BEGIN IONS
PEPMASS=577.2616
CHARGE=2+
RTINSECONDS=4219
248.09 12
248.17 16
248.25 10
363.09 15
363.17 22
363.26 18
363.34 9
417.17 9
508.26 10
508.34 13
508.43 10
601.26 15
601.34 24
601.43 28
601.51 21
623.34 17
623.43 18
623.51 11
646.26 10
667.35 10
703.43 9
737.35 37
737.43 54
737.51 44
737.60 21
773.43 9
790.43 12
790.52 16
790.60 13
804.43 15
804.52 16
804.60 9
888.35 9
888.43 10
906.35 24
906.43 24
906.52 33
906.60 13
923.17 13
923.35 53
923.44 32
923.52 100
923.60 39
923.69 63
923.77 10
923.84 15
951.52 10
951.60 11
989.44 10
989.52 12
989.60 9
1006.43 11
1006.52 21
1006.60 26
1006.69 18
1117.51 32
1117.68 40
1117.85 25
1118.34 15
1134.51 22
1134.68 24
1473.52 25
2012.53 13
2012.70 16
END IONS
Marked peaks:
y2 248.17
y4 508.34
y5 623.43
y6 737.43
y7 923.52
b3 417.17
b5 646.26
b7 906.52
b7-H2O 888.43
b8-H2O 989.52
Proposed peptides:
  DDWNDFITK | 0.90
Elemental formula: C52H72N12O18 | Monoisotopic mass: 1152.5088 Da | Error: -0.1 ppm | Matched intensity: 21% | Bond coverage: 5 of 8 | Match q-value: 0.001 | Observed mass: 1152.509 Da | Peptide ends: one end was not made by the enzyme

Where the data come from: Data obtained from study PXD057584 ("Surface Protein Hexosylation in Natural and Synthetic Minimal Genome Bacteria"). Species listed for the study: Mycoplasmoides genitalium G37 and Mycoplasma mycoides subsp. capri str. GM12. Sample details: strain: JCVI-Syn3A; material: membrane-enriched cell fraction; genotype: synthetic minimal genome; medium: SP4 medium with 3 mg/mL maltose; time: stationary phase; extract: trypsin/Lys-C digest, C18 cleanup. The protease used was trypsin. Mass spectrometer: LTQ Orbitrap Velos Pro. Fragments were measured at unit resolution, so match them within 0.5 m/z.